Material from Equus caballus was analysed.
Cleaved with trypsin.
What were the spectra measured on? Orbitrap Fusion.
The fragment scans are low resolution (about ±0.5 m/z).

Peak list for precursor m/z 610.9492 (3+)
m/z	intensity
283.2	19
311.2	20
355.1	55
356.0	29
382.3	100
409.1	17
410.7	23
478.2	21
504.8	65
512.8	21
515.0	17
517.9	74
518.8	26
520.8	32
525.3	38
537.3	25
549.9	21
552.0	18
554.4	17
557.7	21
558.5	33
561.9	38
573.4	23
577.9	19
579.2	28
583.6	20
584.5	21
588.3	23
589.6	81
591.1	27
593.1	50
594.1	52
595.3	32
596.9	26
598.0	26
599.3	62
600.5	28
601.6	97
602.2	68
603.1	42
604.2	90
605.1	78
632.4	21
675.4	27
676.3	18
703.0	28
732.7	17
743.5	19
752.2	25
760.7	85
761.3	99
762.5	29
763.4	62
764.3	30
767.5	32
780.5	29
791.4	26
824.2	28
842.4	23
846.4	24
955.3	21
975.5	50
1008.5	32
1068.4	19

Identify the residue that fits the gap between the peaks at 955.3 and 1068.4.
The difference is 113.1, which corresponds to leucine or isoleucine (L/I), residue mass 113.1.

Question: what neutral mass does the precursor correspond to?
1829.826 Da; that is (m/z − 1.00728) times 3.

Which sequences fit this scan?
FYGNGQQC[+57.0215]LPEGAPHR (prob. 99%)

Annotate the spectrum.
- 283.2: a2+
- 311.2: b2+
- 382.3: y7++
- 409.1: y3+
- 478.2: b8++
- 537.3: y5+
- 583.6: b10++
- 675.4: y12++
- 703.0: b13-H2O++
- 732.7: y13++
- 761.3: y14++
- 763.4: y7+
- 764.3: y7+ 13C
- 842.4: y15++
- 955.3: b8+
- 1068.4: b9+

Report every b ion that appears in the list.
b2, b8, b9 and b10.

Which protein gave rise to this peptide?
Nidogen 2 (NID2, F6VYL1), residues 531 to 546.